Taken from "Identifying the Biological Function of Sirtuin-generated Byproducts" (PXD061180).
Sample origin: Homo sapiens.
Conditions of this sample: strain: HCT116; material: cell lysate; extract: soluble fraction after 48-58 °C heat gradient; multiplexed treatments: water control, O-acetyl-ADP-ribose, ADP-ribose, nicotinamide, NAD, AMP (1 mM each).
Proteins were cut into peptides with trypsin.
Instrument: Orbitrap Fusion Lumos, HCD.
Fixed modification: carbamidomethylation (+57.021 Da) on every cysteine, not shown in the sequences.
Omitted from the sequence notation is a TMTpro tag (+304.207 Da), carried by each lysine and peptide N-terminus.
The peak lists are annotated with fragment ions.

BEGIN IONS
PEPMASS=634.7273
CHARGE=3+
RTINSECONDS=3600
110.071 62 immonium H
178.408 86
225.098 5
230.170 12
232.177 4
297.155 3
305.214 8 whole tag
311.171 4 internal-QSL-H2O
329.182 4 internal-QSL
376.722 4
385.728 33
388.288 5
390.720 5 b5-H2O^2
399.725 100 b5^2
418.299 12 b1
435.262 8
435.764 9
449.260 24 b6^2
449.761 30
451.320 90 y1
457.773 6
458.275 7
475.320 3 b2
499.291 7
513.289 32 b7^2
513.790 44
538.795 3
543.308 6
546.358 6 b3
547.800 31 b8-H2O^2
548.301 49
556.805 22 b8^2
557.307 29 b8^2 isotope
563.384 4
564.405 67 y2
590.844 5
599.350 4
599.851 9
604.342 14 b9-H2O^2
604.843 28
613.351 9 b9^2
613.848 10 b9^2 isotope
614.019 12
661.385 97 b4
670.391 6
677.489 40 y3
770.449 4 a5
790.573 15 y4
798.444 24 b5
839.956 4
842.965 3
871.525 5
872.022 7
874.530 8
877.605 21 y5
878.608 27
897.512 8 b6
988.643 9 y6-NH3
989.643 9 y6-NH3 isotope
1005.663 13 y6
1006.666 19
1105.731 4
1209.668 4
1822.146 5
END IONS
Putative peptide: IGADHVQSLLLK 0.99
Mods: only the fixed ones
Formula: C74[13C]14H150N18[15N]4O23
Error: +0.3 ppm
Matched intensity: 62%
Bond coverage: 11 of 11
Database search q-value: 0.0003
Protein's organism: Homo sapiens
Observed mass: 1901.160 Da